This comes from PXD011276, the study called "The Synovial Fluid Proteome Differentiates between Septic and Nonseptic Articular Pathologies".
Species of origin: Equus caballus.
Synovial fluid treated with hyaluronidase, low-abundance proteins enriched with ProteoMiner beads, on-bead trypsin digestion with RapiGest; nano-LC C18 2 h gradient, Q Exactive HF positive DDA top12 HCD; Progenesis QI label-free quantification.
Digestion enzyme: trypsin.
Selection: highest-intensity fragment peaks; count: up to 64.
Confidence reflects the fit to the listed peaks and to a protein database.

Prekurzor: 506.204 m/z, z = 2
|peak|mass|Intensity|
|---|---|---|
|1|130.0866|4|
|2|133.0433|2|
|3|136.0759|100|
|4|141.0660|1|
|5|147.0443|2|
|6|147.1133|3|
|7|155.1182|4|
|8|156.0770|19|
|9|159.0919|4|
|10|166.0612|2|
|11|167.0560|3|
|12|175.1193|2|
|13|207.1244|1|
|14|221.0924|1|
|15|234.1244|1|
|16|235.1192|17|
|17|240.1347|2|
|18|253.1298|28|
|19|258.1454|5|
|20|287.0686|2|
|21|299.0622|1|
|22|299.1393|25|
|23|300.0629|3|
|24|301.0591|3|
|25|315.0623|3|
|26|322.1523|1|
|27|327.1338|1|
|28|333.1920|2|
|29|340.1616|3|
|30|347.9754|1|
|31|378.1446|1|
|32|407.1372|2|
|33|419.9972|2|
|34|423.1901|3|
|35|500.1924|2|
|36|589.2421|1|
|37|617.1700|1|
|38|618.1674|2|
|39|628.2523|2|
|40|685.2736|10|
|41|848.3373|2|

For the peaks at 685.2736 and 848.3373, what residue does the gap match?
Gap: 163.0637 | Match: tyrosine (Y) | Residue mass: 163.0633

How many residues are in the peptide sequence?
9 amino acid residues.

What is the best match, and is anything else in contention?
  YYGGAC(+57.02)SPH: 99%

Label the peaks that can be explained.
imm. C(cam) = 133.0433 | imm. Y = 136.0759 | y1 = 156.0770 | int. YG = 221.0924 | y2-H2O = 235.1192 | y2 = 253.1298 | a2 = 299.1393 | y3-H2O = 322.1523 | b2 = 327.1338 | y3 = 340.1616 | y4 = 500.1924 | y6 = 628.2523 | y7 = 685.2736 | y8 = 848.3373

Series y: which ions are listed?
y1, y2, y3, y4, y6, y7 and y8.

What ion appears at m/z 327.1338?
m/z 327.1338 represents b2, namely the first 2 residues (YY), charge 1+.

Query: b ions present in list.
b2.

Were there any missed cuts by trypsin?
The peptide contains none.